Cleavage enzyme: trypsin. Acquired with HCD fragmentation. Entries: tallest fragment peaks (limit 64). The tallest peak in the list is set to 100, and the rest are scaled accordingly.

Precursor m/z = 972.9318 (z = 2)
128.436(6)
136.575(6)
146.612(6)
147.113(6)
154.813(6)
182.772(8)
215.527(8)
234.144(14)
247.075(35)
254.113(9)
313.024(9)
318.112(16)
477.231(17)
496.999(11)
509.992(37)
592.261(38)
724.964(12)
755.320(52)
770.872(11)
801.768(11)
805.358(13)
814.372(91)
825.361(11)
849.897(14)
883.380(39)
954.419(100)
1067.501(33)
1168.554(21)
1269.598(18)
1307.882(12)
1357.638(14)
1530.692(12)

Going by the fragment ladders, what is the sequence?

Given a precursor m/z of 972.9318 and a charge of 2+, the neutral mass equals 1943.849 Da.

y ladder as read from the C-terminus, with water plus a proton (19.018) as the base:
y1 147.113: +128.095 = K
y2 234.144: +87.031 = S
y4 477.231: +243.087 = possibly D + Q, or E + N, or G + W (order not shown)
y5 592.261: +115.030 = D
y6 755.320: +163.059 = Y
y7 883.380: +128.060 = Q
y8 954.419: +71.039 = A
y9 1067.501: +113.082 = L/I
y10 1168.554: +101.053 = T
y11 1269.598: +101.044 = T
y 1530.692: +261.094 = possibly C(+57.02) + T, or F + N, or M(+15.99) + N (order not shown)
Whole peptide (MH+) minus the last y ion: 414.16 = an unassigned stretch

The b-ion series, read from the N-terminus, with a start of 1.007 (one proton):
b2 247.075: +246.068 = possibly D + M (order not shown)
b3 318.112: +71.037 = A

Across the two ladders, b 318.112 to the complement of y 1530.692: 97.06 = P

Putting the steps together: [246.068]AP[261.094]TTLAQYD[243.087]SK. This is not a full sequence. Mass does not tell L from I, so L stands for either.

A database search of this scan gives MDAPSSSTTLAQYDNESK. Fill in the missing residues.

The gap of 246.068 is MD, calculated 246.067.
The gap of 261.094 is SSS, calculated 261.096.
The gap of 243.087 is NE, calculated 243.086.
The whole peptide comes to 1943.842 Da, against 1943.849 measured.

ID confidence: 99%
Matched peaks: 954.419 is y8 | 814.372 is y15 2+ | 755.320 is y6 | 883.380 is y7 | 592.261 is y5 | 247.075 is b2 | 1067.501 is y9 | 1168.554 is y10 | 1269.598 is y11 | 477.231 is y4 | 318.112 is b3 | 849.897 is y16 2+ | 234.144 is y2 | 1530.692 is y14 | 147.113 is y1